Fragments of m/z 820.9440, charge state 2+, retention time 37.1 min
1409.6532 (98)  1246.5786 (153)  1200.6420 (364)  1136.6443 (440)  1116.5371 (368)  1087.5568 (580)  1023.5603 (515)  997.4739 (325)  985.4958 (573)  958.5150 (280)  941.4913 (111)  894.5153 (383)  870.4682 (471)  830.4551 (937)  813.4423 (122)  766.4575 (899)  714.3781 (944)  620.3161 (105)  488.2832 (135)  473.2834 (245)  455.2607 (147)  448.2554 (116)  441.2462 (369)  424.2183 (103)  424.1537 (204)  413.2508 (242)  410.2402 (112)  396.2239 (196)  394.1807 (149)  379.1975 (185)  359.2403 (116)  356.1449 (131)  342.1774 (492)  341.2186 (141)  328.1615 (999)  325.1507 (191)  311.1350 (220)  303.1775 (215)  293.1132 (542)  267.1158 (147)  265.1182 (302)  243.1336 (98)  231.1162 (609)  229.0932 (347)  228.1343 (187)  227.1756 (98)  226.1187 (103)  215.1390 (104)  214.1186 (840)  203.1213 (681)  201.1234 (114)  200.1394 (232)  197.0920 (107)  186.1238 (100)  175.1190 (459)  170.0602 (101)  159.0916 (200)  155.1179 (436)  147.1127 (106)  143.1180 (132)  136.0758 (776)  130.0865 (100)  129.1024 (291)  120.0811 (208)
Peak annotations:
m/z 175.1190: y1
m/z 186.1238: a2
m/z 197.0920: b2-17
m/z 214.1186: b2
m/z 303.1775: y2
m/z 311.1350: b3-17
m/z 328.1615: b3
m/z 341.2186: NLL internal
m/z 342.1774: NNL internal
m/z 413.2508: a4
m/z 424.2183: b4-17
m/z 441.2462: b4
m/z 455.2607: NNLL internal
m/z 473.2834: y4
m/z 620.3161: y5
m/z 766.4575: y7-64
m/z 830.4551: y7
m/z 894.5153: y8-64
m/z 941.4913: y8-17
m/z 958.5150: y8
m/z 1023.5603: y9-64
m/z 1087.5568: y9
m/z 1136.6443: y10-64
m/z 1200.6420: y10
Peptide call: VNNLLEQPLM(ox)GIQR, 99%
PTMs: oxidation on M10
Theoretical neutral mass: 1639.8716 Da
Precursor mass error: +1.1 ppm
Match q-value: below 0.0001
Source protein: Plasmid stabilization system protein (VSAL_p840_53, B6ET24)
Taxon: Aliivibrio salmonicida
Order not shown by the fragments: V1-N2, P8-L9, G11-I12

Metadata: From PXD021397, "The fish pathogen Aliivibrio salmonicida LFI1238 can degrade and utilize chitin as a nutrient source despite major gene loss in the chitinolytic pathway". Sampled organism(s): Aliivibrio salmonicida LFI1238. Cultures in minimal medium with 1% beta-chitin harvested at mid-exponential phase; supernatant, pellet and chitin-bound fractions; BugBuster lysis, TCA precipitation, short SDS-gel cleanup, in-gel trypsin digestion, C18 ZipTip; label-free LC-MS/MS on Q Exactive. The sample: strain: LFI1238; medium: minimal medium with 1% beta-chitin as sole carbon source; time: mid-exponential phase. The peptides come from proteins digested with trypsin. Tandem mass spectra were obtained on Q Exactive by means of HCD fragmentation.